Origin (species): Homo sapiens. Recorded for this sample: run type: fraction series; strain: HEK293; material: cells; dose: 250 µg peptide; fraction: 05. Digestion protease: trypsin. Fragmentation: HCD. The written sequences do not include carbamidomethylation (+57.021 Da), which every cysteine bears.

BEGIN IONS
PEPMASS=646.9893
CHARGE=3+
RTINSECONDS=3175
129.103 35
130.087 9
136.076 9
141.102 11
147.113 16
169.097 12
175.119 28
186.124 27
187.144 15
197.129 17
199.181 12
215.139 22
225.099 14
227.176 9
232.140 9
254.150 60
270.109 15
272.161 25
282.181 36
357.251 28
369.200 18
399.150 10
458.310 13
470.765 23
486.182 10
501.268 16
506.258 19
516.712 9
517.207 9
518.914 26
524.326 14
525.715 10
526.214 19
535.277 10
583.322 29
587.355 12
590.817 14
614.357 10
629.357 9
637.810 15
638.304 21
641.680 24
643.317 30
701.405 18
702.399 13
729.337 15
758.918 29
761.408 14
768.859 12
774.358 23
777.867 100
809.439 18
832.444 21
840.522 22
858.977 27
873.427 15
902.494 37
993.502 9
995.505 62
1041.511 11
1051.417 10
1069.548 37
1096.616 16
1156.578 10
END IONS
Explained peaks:
y(1) +R 175.119
y(2) +G 232.140
y(3) +H 369.200
y(4) +H 506.258
y(5) +H 643.317
y(6) +M 774.358
y(7) +V 873.427
y(9) +PV 1069.548
y(9) 2+ 535.277
y(10) +S 1156.578
y(13) 2+ +GDE 729.337
y(14) 2+ +P 777.867
b(2) +LT 215.139
b(3) +G 272.161
y(14)-H2O 2+ 768.859
b(2)-H2O 197.129
b(3)-H2O 254.150
a(2) 187.144
internal PGD 270.109
internal PGDE 399.150
internal PGDES 486.182
Best candidate: LTGLPGDESPVVMHHHGR (prob. 99%)
Molecular formula: C83H131N27O25S; Precursor error: -3.6 ppm; Intensity explained: 39%; Cleavages seen: 13 of 17; Protein match: AP-4 complex subunit mu-1 (AP4M1, O00189); Protein positions: 37-54; Observed mass: 1937.946 Da